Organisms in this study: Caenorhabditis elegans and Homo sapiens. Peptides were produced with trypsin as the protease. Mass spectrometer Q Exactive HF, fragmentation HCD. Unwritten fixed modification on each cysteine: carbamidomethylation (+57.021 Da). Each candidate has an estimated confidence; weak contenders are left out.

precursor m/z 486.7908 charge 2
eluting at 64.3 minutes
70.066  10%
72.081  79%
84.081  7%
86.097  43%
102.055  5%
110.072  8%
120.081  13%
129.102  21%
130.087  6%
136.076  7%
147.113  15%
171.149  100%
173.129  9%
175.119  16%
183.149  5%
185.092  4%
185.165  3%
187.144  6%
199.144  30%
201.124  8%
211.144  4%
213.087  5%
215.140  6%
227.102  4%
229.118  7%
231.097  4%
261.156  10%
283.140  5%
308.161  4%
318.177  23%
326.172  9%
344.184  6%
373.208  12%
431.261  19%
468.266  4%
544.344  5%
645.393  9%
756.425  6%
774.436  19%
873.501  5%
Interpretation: VVETILGNK
Confidence: 0.99
Other contenders: none in contention
PTMs: none
Error: +2.0 ppm
Intensity explained: 81%
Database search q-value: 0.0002
Source protein: CaDmium Responsive (cdr-7, G5EBH4)
Residues the ladder does not order: none
Fragment matches:
72.081: immonium V
84.081: immonium K-NH3
86.097: immonium L/I
102.055: immonium E
129.102: y1-H2O
130.087: y1-NH3
147.113: y1
171.149: a2
187.144: int TI-CO
199.144: b2
201.124: int VE-CO
213.087: int ET-H2O
215.140: int TI
229.118: int VE
231.097: int ET
261.156: y2
318.177: y3
326.172: int ETI-H2O
344.184: int ETI
431.261: y4
544.344: y5
645.393: y6
756.425: y7-H2O
774.436: y7
873.501: y8